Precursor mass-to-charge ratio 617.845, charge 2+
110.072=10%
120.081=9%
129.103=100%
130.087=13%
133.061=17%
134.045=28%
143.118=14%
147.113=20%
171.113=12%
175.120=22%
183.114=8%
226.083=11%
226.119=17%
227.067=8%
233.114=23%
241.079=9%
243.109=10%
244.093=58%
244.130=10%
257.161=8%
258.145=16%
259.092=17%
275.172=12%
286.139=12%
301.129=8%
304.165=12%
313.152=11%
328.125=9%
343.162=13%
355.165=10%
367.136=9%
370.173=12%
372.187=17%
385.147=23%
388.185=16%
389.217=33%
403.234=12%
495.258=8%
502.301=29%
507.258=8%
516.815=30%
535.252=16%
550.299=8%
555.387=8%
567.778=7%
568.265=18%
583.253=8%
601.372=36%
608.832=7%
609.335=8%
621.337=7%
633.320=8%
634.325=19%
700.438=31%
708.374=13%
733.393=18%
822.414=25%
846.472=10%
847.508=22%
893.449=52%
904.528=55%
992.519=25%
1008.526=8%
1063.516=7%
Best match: SN[Deamidated]KGFVVINQK (99%)
Theoretical neutral mass: 1233.6717 Da
Share of listed intensity explained: 50%
Bond coverage: 9 of 10
Protein: T-complex protein 1 subunit zeta-2 (CCT6B, Q92526)
Protein positions: 285-295
Species: Homo sapiens
Order not shown by the fragments: S1-N2
Identified fragments:
  129.103 y1-H2O
  904.528 y8
  601.372 y5
  389.217 y3
  700.438 y6
  516.815 y9(2+)
  502.301 y4
  847.508 y7
  147.113 y1
  634.325 b6
  733.393 b7
  372.187 y3-NH3
  258.145 y2-NH3
  535.252 b5
  388.185 b4
  130.087 y1-NH3
  275.172 y2
  304.165 int GFV
  370.173 b4-H2O
  403.234 int GFVV
  313.152 b3-H2O
  846.472 b8
  120.081 imm F
  257.161 y2-H2O
  609.335 prec-NH3(2+)
  507.258 a5

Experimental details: The analysed material came from Homo sapiens. Peptides were fragmented with HCD.